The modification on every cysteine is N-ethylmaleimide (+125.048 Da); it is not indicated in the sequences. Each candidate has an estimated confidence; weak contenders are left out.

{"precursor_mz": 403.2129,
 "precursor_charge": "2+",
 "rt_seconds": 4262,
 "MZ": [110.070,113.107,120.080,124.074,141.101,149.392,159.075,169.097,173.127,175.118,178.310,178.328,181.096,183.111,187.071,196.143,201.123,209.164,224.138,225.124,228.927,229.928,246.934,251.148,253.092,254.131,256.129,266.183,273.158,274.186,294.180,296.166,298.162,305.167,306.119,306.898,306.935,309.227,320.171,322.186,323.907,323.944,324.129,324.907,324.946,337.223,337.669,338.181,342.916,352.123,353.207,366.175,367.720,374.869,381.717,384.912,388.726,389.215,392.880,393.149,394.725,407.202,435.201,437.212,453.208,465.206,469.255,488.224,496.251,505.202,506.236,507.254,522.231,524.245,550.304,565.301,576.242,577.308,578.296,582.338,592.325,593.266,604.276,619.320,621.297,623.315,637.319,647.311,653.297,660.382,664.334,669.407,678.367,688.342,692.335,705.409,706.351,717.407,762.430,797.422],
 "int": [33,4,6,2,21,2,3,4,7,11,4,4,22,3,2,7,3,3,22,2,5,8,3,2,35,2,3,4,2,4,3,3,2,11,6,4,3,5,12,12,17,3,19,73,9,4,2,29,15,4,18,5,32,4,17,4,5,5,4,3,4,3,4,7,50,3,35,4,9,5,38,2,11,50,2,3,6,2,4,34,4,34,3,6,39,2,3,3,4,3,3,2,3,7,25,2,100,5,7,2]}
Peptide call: IAPFSDR
Reliability: less likely, 25%
Close rivals: PASLDFR (less likely, 20%)
More than one peptide fits the precursor and some of the fragments.
Neutral mass: 804.411 Da
Assignments (first sequence):
- 175.118: y1+
- 524.245: y4+
- 621.297: y5+
- 692.335: y6+
- 506.236: y4-H2O+
- 604.276: y5-NH3+
- 337.669: y6-H2O++
- 120.080: F immonium

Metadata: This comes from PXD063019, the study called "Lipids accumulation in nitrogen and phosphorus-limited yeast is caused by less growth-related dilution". Organisms in this study: Yarrowia lipolytica and Rhodotorula toruloides. Sample details: strain: IFO0880; material: cells; method: label-free data-dependent acquisition, Orbitrap Fusion Lumos. Proteolysis: trypsin. Fragmentation by HCD.